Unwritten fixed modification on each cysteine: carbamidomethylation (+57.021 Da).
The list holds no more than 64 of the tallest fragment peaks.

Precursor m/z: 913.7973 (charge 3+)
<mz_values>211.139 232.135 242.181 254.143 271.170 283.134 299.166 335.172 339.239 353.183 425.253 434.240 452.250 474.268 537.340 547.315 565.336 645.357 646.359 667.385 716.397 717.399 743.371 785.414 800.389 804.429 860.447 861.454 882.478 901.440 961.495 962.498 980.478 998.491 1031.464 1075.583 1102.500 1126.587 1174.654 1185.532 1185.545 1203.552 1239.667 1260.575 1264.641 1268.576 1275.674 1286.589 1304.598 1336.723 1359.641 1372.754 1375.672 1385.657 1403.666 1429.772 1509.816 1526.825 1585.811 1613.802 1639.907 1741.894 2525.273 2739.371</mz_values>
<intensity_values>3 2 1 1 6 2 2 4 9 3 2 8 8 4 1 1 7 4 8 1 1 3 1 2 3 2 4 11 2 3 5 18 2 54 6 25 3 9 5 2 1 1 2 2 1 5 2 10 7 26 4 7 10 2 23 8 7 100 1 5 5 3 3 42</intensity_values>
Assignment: VDESDRITDATTVPLKPTGGPDLEGR - near certain
Modified residues: none; Precursor mass error: -0.8 ppm; Explained intensity: 46%; Bond coverage: 13 of 25; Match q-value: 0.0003; Protein match: glycogen phosphorylase (malP, A0ABY3YXX4); Protein positions: 827-852; Protein's organism: Streptomyces rimosus; Precursor neutral mass: 2738.370 Da
Matched peaks:
998.491  y10
2739.371  prec
1336.723  y13
1403.666  b13
1375.672  a13
1286.589  b12-H2O
1126.587  y11
339.239  int. PLK
1304.598  b12
1031.464  b9
961.495  b18-H2O^2
1613.802  b15
474.268  y4
2525.273  y24
1102.500  b10
800.389  y8
1741.894  b16
901.440  y9
1185.532  b11-H2O
1385.657  b13-H2O
1239.667  y12
980.478  y10-H2O
1203.552  b11
743.371  y7
1585.811  a15
537.340  int. PLKPT

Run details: Sample from Streptomyces rimosus subsp. rimosus. Sample conditions: material: cells. Cleaved with trypsin. Spectra from Q Exactive HF. Multiply charged fragments may be listed at their singly charged m/z, since the data were charge-deconvoluted.